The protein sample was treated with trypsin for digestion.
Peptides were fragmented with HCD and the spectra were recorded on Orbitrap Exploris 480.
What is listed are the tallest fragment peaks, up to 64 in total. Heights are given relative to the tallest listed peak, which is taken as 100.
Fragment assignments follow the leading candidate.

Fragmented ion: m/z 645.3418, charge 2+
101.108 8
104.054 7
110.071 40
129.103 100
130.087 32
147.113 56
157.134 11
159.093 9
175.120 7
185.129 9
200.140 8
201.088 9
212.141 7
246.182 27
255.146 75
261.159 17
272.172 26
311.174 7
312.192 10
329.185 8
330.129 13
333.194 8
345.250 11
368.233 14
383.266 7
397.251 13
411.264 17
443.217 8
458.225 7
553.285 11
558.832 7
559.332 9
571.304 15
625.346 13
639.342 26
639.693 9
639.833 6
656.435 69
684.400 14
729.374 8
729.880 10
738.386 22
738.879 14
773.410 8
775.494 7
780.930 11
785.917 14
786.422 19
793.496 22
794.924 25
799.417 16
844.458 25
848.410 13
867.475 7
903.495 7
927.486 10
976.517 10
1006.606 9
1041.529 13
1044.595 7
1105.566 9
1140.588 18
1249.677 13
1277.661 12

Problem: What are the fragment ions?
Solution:
- y1 +K, 147.11
- y2 +W, 333.19
- y7, 848.41
- y8 +K, 976.52
- y9 +E, 1105.57
- y9++, 553.29
- b2 +AL, 185.13
- y1-H2O, 129.10
- y1-NH3, 130.09
- a2, 157.13
- K immonium, 101.11
- W immonium, 159.09

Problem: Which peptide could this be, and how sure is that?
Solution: ALEKDASELWK, probability 99%
Probably mixed in: KAEELLDQNVHPTIVVK/3 at m/z 645.03, with b2 200.14, y2 246.18, b3 329.19, y3 345.25, b4 458.23, y6 656.44, b6 684.40, y7 793.50, b8 927.49, y9 1006.61, b9 1041.53, b10 1140.59, b11 1277.66